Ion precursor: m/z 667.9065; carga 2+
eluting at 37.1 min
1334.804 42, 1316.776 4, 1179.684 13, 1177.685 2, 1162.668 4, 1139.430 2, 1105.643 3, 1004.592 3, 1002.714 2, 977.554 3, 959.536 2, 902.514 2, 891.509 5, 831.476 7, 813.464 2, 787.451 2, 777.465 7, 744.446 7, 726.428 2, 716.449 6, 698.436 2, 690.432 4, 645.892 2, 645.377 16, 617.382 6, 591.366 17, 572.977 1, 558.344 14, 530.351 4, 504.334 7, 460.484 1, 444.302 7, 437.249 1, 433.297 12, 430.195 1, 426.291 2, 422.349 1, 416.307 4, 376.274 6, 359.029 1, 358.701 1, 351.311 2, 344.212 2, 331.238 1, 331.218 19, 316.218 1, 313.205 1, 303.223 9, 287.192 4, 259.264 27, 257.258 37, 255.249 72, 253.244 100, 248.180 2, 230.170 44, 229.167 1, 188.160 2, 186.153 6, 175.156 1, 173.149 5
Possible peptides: {"(tmt)-TLNSVSAGK(tmt)": "very high, 99%"}
Modifications: a TMT 6/10/11-plex tag on the N-terminus and a TMT 6/10/11-plex tag on K9
Elemental formula: C52[13C]8H105N13[15N]2O18
Calculated mass: 1333.7971 Da
Bonds covered: 8 of 8
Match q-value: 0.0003
Protein match: 26S proteasome non-ATPase regulatory subunit 12 A, variant 2 (KIW84_071340, A0A9D4ZVW5)
Protein's organism: Pisum sativum
Measured neutral mass: 1333.798 Da
Residues the ladder does not order: none
Fragment annotation:
mz,ion
230.170,intact tag
303.223,a1
331.218,b1
376.274,y1
416.307,a2
426.291,b2-H2O
433.297,y2
437.249,y7-H2O++
444.302,b2
504.334,y3
530.351,a3
558.344,b3
591.366,y4
617.382,a4
645.377,b4
690.432,y5
716.449,a5
726.428,b5-H2O
744.446,b5
777.465,y6
813.464,b6-H2O
831.476,b6
891.509,y7
902.514,b7
959.536,b8
1004.592,y8
1334.804,precursor

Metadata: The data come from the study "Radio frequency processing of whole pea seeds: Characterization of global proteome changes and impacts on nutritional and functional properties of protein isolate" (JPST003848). Organism: Lathyrus oleraceus subsp. oleraceus. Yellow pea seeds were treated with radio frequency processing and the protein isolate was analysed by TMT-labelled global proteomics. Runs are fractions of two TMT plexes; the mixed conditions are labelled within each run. Sample details: material: seed protein isolate. Proteins were proteolysed with trypsin. The measurements were made on Q Exactive.